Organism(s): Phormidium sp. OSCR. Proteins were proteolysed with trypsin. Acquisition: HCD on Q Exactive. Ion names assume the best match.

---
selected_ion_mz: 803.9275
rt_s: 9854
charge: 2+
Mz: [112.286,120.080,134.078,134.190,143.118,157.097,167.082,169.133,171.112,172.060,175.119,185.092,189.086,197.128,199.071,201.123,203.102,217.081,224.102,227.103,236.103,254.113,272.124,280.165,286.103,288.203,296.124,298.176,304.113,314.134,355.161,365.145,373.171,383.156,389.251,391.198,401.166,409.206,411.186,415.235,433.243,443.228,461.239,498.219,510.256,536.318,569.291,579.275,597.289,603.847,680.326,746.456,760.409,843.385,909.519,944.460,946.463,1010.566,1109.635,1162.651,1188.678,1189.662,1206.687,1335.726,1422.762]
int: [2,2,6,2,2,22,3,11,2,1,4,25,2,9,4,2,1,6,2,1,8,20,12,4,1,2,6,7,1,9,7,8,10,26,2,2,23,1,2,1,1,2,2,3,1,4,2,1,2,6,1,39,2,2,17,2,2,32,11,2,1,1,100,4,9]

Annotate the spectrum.
- 175.119: y1
- 288.203: y2
- 389.251: y3
- 536.318: y4
- 746.456: y6
- 909.519: y7
- 1010.566: y8
- 1109.635: y9
- 1206.687: y10
- 603.847: y10 2+
- 1335.726: y11
- 1422.762: y12
- 760.409: y13 2+
- 185.092: b2
- 272.124: b3
- 401.166: b4
- 498.219: b5
- 597.289: b6
- 1188.678: y10-H2O
- 1189.662: y10-NH3
- 167.082: b2-H2O
- 254.113: b3-H2O
- 383.156: b4-H2O
- 579.275: b6-H2O
- 680.326: b7-H2O
- 843.385: b8-H2O
- 157.097: a2
- 373.171: a4
- 569.291: a6
- 169.133: internal PV-CO
- 189.086: internal SE-CO
- 197.128: internal PV
- 199.071: internal SE-H2O
- 201.123: internal VT
- 217.081: internal SE
- 227.103: internal EP
- 280.165: internal PVT-H2O
- 296.124: internal PSE-H2O
- 298.176: internal PVT
- 314.134: internal PSE
- 411.186: internal PSEP
- 461.239: internal PVTY
- 510.256: internal PSEPV
- 120.080: F immonium

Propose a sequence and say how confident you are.
SPSEPVTYPIFTIR 0.99

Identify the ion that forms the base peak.
m/z 1206.687 corresponds to y10, i.e. the last 10 residues (PVTYPIFTIR), charge 1+.

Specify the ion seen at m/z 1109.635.
The ion y9 accounts for m/z 1109.635: the last 9 residues (VTYPIFTIR), charge 1+.

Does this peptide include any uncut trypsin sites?
Missed cleavages: none.